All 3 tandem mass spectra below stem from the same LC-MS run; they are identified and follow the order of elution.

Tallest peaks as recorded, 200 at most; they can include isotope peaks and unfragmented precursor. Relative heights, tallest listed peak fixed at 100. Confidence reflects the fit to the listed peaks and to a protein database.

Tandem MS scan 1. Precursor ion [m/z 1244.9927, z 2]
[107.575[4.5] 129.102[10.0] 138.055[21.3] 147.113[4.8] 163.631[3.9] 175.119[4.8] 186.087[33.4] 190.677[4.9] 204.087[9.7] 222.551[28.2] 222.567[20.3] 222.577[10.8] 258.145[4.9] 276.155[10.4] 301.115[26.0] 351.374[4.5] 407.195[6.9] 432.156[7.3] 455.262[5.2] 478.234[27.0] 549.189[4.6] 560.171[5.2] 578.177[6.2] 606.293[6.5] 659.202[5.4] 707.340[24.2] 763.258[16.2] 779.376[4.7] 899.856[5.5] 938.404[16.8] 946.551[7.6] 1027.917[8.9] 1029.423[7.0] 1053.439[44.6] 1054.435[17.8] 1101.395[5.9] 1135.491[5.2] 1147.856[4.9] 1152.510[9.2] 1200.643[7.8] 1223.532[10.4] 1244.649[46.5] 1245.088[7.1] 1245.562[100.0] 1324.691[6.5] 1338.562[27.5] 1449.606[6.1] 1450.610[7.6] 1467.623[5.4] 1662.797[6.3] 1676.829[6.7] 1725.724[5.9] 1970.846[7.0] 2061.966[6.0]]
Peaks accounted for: 1053.439 y9+, 186.087 b2+, 1338.562 y12+, 478.234 y4+, 301.115 b3+, 707.340 y6+, 1054.435 y9+ iso1, 938.404 y8+, 763.258 b7+, 276.155 y2+, 1223.532 y11+, 129.102 y1-H2O+, 1152.510 y10+, 1450.610 y13-NH3+ iso1, 432.156 b4+, 407.195 y3+, 606.293 y5+, 1449.606 y13-NH3+, 1725.724 y15+, 258.145 y2-H2O+, 147.113 y1+
Sequence: NADMSEDMQQDAVDC[Carbamidomethyl]ATQAMEK with an M+1 precursor, probability 0.90
Bond coverage: 15 of 21

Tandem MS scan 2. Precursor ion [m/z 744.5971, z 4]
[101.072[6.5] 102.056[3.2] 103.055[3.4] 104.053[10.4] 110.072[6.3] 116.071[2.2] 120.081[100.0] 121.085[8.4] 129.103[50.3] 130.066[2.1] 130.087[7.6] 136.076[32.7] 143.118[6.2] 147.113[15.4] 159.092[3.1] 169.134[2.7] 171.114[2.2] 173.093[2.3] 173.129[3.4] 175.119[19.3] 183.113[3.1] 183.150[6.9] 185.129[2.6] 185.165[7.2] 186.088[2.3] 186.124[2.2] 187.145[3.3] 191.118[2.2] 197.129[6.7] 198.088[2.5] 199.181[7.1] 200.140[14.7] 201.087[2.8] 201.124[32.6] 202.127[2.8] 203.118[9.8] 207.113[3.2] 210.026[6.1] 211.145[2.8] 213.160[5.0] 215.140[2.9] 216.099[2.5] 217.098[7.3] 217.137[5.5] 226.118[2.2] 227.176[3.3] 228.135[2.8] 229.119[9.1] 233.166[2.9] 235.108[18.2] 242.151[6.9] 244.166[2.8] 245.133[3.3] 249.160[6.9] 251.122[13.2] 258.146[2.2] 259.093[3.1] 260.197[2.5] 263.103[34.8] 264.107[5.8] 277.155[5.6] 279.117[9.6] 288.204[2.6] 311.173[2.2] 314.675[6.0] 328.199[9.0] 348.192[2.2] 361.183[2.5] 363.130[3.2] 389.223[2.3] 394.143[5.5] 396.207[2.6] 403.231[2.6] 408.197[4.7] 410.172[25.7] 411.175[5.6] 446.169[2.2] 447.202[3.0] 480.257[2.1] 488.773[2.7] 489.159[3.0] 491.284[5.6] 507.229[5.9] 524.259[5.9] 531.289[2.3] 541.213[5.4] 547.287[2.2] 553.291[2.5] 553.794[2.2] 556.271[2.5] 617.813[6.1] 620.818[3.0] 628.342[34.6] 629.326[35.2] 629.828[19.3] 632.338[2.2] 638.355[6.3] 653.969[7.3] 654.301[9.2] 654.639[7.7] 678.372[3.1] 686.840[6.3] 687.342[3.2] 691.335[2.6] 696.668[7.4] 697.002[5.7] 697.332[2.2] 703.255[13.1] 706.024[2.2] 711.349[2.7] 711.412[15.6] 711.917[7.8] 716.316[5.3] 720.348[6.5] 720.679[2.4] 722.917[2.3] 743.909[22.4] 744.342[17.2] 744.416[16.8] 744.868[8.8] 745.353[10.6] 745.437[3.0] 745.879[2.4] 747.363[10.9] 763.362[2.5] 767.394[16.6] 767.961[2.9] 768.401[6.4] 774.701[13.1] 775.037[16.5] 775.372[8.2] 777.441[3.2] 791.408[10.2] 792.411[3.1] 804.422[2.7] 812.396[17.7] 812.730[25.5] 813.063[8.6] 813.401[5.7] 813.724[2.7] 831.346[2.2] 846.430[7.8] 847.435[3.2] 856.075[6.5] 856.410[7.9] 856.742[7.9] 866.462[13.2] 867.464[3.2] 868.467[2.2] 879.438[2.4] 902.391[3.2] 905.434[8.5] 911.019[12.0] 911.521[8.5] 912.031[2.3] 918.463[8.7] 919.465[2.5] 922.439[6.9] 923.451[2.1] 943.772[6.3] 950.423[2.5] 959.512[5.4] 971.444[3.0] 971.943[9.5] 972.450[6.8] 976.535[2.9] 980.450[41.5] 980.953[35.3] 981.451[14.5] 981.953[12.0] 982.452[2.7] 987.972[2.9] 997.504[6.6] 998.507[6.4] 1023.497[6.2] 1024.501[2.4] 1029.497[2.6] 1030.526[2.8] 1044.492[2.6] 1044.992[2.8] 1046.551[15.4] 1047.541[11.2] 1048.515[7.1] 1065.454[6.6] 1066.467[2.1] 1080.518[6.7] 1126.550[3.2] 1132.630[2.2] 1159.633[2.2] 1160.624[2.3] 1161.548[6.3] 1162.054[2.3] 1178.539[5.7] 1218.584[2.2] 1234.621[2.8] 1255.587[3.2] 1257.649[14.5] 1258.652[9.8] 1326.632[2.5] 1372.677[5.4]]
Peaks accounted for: 120.081 imm. F, 129.103 y1-H2O+, 980.450 y16++, 980.953 y16++ iso1, 629.326 y10++, 263.103 b2+, 136.076 imm. Y, 410.172 b3+, 812.730 y20+++ iso1, 629.828 y10++ iso1, 235.108 a2+, 812.396 y20+++, 775.037 y19+++ iso1, 147.113 y1+, 200.140 internal AK, 1257.649 y10+, 981.451 y16++ iso2, 251.122 internal FM-CO, 774.701 y19+++, 703.255 internal PC[Carbamidomethyl]C[Carbamidomethyl]AVD, 981.953 y16++ iso3, 104.053 imm. M, 1258.652 y10+ iso1, 279.117 internal FM, 971.943 y16-NH3++, 654.301 y16+++ iso1, 918.463 y7+, 813.063 y20+++ iso2, 121.085 imm. F iso1, 775.372 y19+++ iso2, 856.742 y21+++ iso2, 856.410 y21+++ iso1, 654.639 y16+++ iso2, 130.087 y1-NH3+, 696.668 y17+++, 653.969 y16+++, 249.160 internal LY-CO, 183.150 internal PI-CO, 972.450 y16-NH3++ iso1, 720.348 y18+++, 856.075 y21+++, 1161.548 y19++, 686.840 y11++, 143.118 internal AV-CO, 524.259 y8++, 507.229 internal DFML, 264.107 b2+ iso1, 813.401 y20+++ iso3, 697.002 y17+++ iso1, 411.175 b3+ iso1, 277.155 internal LY, 394.143 internal DFM, 217.137 internal ML-CO, 1372.677 y11+, 541.213 b4+, 408.197 internal MLY, 245.133 internal ML, 102.056 imm. E, 687.342 y11++ iso1, 259.093 internal EE, 971.444 y16-H2O++, 489.159 internal PC[Carbamidomethyl]C[Carbamidomethyl]A, 620.818 y10-NH3++, 211.145 internal PI, 1044.992 y17++ iso1, 804.422 y6+, 1029.497 y8-H2O+, 1044.492 y17++, 919.465 y7+ iso1, 720.679 y18+++ iso1, 1162.054 y19++ iso1, 697.332 y17+++ iso2, 348.192 internal LYA, 446.169 internal C[Carbamidomethyl]AVD, 171.114 internal AV
Sequence: FDFMLYAKPC[Carbamidomethyl]C[Carbamidomethyl]AVDPIENEEDRKK, probability 0.99
Bond coverage: 13 of 23

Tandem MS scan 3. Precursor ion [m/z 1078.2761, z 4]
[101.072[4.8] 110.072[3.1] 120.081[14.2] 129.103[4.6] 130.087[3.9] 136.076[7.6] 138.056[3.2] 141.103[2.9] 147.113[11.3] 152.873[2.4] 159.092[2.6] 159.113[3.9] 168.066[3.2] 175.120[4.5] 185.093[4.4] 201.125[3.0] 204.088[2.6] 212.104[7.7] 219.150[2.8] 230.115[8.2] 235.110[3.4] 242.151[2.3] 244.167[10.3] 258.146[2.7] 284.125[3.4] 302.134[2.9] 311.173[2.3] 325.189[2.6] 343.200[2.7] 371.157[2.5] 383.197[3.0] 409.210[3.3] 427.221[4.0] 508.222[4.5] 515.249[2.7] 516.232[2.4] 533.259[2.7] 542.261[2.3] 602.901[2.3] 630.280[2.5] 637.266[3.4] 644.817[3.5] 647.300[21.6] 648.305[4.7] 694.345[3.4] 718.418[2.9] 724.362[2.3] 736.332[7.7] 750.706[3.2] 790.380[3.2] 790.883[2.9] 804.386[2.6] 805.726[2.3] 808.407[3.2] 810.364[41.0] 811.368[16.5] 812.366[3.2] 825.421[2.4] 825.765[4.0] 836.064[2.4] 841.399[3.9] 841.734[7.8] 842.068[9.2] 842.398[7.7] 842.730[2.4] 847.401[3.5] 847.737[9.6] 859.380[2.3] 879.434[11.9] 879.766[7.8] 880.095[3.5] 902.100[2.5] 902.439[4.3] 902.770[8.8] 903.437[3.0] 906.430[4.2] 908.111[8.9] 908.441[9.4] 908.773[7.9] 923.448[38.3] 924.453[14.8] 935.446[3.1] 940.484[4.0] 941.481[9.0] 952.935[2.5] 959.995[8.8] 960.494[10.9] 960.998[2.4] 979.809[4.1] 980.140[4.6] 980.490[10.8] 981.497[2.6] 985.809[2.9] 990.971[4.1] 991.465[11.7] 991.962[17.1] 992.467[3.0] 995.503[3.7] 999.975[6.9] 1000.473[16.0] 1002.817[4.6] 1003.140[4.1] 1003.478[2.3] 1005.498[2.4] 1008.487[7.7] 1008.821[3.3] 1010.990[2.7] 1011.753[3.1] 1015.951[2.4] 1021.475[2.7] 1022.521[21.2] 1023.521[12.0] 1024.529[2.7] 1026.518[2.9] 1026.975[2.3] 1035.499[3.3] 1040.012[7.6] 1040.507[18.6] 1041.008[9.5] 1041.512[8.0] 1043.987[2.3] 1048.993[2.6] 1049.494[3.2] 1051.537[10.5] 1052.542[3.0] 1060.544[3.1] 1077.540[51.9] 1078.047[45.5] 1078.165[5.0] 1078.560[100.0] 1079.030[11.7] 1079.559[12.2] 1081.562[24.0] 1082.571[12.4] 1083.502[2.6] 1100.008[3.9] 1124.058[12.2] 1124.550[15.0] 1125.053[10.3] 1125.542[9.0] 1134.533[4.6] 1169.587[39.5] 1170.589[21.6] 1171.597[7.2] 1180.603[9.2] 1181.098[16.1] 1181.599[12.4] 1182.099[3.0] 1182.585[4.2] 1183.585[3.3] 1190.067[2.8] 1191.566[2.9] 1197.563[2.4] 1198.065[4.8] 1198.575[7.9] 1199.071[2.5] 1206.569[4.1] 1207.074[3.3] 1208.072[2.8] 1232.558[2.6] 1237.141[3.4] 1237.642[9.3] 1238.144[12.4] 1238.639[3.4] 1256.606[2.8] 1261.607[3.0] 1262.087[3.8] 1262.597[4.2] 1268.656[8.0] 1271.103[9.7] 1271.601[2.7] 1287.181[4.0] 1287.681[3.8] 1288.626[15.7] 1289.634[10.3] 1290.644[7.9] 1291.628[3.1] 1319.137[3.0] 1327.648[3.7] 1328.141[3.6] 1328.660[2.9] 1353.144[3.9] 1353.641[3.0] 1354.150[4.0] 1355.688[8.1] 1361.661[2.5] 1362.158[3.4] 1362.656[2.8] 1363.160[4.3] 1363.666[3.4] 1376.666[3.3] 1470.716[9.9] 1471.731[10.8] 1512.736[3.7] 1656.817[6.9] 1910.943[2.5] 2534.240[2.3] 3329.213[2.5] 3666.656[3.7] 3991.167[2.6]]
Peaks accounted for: 810.364 y6+, 1169.587 y9+, 923.448 y7+, 647.300 y5+, 1170.589 y9+ iso1, 1022.521 y8+, 991.962 b17-NH3++ iso1, 811.368 y6+ iso1, 1000.473 b17++ iso1, 924.453 y7+ iso1, 120.081 imm. F, 1023.521 y8+ iso1, 991.465 b17-NH3++, 147.113 y1+, 1471.731 y12+ iso1, 1470.716 y12+, 847.737 b22+++ iso1, 230.115 b2+, 1355.688 y11+, 1268.656 y10+, 1198.575 b21-NH3++ iso1, 212.104 b2-H2O+, 136.076 imm. Y, 1171.597 y9+ iso2, 999.975 b17++, 1656.817 y14+, 101.072 a1+, 1198.065 b21-NH3++, 648.305 y5+ iso1, 129.103 y1-H2O+, 185.093 internal PS, 1363.160 b24-H2O++ iso3, 906.430 y7-NH3+, 1262.597 b22-NH3++ iso1, 1206.569 b21++, 990.971 b17-H2O++, 427.221 b4-NH3+, 940.484 y16-H2O++, 130.087 y1-NH3+, 1262.087 b22-NH3++, 847.401 b22+++, 284.125 internal SVD-H2O, 1362.158 b24-H2O++ iso1, 1207.074 b21++ iso1, 812.366 y6+ iso2, 110.072 imm. H, 201.125 internal LS, 992.467 b17-NH3++ iso2, 302.134 internal SVD, 1362.656 b24-H2O++ iso2, 343.200 b3+, 258.146 y2-H2O+, 1024.529 y8+ iso2, 533.259 y4+, 515.249 y4-H2O+, 1083.502 b19-NH3++, 325.189 b3-H2O+, 1199.071 b21-NH3++ iso2, 1361.661 b24-H2O++, 630.280 y5-NH3+, 1005.498 y8-NH3+, 516.232 y4-NH3+, 542.261 internal PSTQQ, 859.380 b14++, 242.151 internal QL
Sequence: QTITFQEC[Carbamidomethyl]VHDDSRPALPSTQQLSVDSVFVLYNQEEK with an M+1 precursor, probability 0.85
Bond coverage: 17 of 36

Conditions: Origin (species): Homo sapiens. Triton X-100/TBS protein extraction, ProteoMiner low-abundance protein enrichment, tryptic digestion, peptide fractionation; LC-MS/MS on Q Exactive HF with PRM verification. Digest: trypsin. Note that fragmentation was by HCD.